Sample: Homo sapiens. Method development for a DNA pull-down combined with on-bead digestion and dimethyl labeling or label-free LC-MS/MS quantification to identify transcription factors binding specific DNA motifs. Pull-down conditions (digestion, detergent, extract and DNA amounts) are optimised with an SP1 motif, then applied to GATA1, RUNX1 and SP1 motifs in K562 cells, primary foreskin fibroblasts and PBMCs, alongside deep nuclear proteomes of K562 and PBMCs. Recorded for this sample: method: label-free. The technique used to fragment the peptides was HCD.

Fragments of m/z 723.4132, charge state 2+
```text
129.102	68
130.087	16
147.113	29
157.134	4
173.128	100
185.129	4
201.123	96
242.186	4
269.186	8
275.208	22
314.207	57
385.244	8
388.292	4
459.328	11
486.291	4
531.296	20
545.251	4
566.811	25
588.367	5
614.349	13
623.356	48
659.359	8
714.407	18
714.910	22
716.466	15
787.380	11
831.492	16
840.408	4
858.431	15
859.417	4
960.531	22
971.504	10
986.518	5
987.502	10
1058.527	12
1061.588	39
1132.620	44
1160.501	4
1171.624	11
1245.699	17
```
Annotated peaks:
ion	m/z
y1-H2O	129.102
y1-NH3	130.087
y1	147.113
internal-LA-CO	157.134
a2	173.128
internal-LA	185.129
b2	201.123
internal-LK	242.186
y2	275.208
b3	314.207
b4	385.244
y3	388.292
y4	459.328
b5	486.291
y9++	531.296
y10++	566.811
y5	588.367
y11-H2O++	614.349
y11++	623.356
prec-H2O++	714.407
prec-H2O++ isotope	714.910
y6	716.466
y7	831.492
y8	960.531
b9	987.502
b10	1058.527
y9	1061.588
y10	1132.620
b11	1171.624
y11	1245.699
Best hit: SLLATEDKEALKK (prob. 0.99)
Modifications: none | Elemental formula: C63H112N16O22 | Error: -1.3 ppm | Cleavages seen: 11 of 12 | Species: Homo sapiens | Neutral mass: 1444.812 Da | Order not fixed by the main ion series: S1-L2